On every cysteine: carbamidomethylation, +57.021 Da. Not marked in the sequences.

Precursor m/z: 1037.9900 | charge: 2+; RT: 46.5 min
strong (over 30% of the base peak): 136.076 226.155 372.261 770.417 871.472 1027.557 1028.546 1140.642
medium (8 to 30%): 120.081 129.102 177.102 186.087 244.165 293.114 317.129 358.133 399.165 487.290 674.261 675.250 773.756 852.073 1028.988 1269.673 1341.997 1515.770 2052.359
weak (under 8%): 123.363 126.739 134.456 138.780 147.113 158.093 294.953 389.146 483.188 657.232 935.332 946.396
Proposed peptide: NAMNQDMEIGVTPWDPKK selected as M+1 (tentative); NAMNQ[Deamidated]DMEIGVTPWDPKK (speculative); NAMN[Deamidated]QDMEIGVTPWDPKK (speculative)
Taxon: Homo sapiens
Labelled peaks for the leading candidate:
147.113  y1
372.261  y3
487.290  y4
770.417  y6
871.472  y7
1027.557  y9
1140.642  y10
1269.673  y11
1515.770  y13
186.087  b2
317.129  b3
674.261  b6
129.102  y1-18
657.232  b6-17
158.093  a2
1028.988  p-17^2
226.155  int. PK
358.133  int. NQD
399.165  int. PWD

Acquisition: The sample analysed here came from Homo sapiens. Digestion enzyme: trypsin. Fragmentation method: HCD.